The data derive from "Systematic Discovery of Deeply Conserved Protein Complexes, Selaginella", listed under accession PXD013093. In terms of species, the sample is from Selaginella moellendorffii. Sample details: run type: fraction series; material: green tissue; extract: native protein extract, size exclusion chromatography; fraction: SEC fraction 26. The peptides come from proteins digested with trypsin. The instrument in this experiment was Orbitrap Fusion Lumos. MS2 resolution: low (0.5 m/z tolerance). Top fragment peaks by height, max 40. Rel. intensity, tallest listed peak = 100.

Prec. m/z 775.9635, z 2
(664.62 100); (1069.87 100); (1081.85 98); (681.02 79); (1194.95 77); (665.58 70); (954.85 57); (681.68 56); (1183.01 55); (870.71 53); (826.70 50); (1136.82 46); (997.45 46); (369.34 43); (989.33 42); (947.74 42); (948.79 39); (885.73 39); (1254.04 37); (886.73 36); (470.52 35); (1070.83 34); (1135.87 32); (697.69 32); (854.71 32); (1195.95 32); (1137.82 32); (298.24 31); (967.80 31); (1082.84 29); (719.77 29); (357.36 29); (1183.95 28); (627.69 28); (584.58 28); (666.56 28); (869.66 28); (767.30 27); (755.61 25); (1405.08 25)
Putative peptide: (+42.01)-AALAIDKELNPLLK
Confidence: high, 99%
Molecular formula: C71H123N17O21 | Calculated mass: 1549.9079 Da | Error: +2.9 ppm | Share of listed intensity explained: 45% | Neutral mass: 1549.912 Da | Order not shown by the fragments: A2-L3, P11-L13
Labelled peaks:
470.52: y4
584.58: y5
697.69: y6
826.70: y7
954.85: y8
1069.87: y9
1183.01: y10
1254.04: y11
627.69: y11^2+
719.77: y13^2+
369.34: b4
854.71: b8
967.80: b9
1081.85: b10
1405.08: b13
767.30: p-18^2+
1070.83: y9 iso1
1082.84: b10 iso1
1183.95: y10 iso1